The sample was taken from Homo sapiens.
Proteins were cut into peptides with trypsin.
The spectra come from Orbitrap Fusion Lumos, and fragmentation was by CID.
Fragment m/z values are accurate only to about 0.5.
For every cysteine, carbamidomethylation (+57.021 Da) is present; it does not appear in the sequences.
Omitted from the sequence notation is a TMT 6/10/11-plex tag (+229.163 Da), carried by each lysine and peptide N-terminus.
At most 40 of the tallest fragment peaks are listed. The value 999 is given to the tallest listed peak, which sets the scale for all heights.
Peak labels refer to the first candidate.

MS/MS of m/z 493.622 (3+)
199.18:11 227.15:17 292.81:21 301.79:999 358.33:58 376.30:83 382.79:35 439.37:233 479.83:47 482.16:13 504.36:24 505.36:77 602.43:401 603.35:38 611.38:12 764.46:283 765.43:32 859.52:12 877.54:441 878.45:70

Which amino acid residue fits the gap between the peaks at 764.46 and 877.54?
Gap: 113.08 | Match: leucine or isoleucine (L/I) | Residue mass: 113.08

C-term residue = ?
K, that is, lysine.

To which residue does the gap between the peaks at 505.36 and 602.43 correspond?
The two peaks differ by 97.07; this matches proline (P), residue mass 97.05.

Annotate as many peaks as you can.
376.30 = y1 +K, 505.36 = y2 +E, 602.43 = y3 +P, 301.79 = y3(2+), 764.46 = b4, 382.79 = b4(2+), 877.54 = b5 +L, 439.37 = b5(2+), 603.35 = y3 iso1, 765.43 = b4 iso1, 878.45 = b5 iso1

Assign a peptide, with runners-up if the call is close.
YLEELPEK (confidence 0.99)

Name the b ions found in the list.
b4 and b5.

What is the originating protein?
Glutathione S-transferase Mu 5 (GSTM5, P46439), residues 127 to 134; it is shared, with other genes numbering 1.

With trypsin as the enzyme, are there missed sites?
Missed cleavages: none.

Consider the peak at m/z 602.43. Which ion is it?
The peak at m/z 602.43 is y3: the last 3 residues (PEK), charge 1+.